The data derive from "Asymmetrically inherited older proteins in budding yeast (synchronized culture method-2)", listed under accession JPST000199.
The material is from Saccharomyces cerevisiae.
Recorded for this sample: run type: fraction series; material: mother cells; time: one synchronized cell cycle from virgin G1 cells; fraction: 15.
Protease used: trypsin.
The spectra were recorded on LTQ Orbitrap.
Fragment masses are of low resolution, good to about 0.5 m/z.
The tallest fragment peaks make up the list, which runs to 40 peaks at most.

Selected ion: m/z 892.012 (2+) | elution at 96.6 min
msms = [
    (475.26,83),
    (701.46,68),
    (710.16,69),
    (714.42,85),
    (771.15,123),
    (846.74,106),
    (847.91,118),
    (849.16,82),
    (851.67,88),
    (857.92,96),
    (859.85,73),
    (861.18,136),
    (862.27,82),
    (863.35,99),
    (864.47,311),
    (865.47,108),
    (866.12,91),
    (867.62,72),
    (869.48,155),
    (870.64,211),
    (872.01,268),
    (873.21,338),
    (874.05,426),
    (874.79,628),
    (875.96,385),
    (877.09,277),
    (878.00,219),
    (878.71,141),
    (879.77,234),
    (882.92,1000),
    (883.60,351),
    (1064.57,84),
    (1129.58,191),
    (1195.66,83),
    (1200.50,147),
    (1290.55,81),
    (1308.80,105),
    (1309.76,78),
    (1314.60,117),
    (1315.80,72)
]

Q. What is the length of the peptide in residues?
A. 15 residues in total.

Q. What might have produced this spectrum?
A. ELLLNAHQYLIQLSK
Conf.: 0.99

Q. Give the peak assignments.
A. 475.26 [y4] | 701.46 [y6] | 714.42 [y12^2] | 771.15 [y13^2] | 864.47 [y7] | 865.47 [y7 M+1] | 882.92 [p-H2O^2] | 1064.57 [b9-H2O] | 1129.58 [y9] | 1195.66 [b10] | 1200.50 [y10] | 1290.55 [b11-H2O] | 1308.80 [b11] | 1309.76 [b11 M+1] | 1314.60 [y11] | 1315.80 [y11 M+1]

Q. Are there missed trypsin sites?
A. No.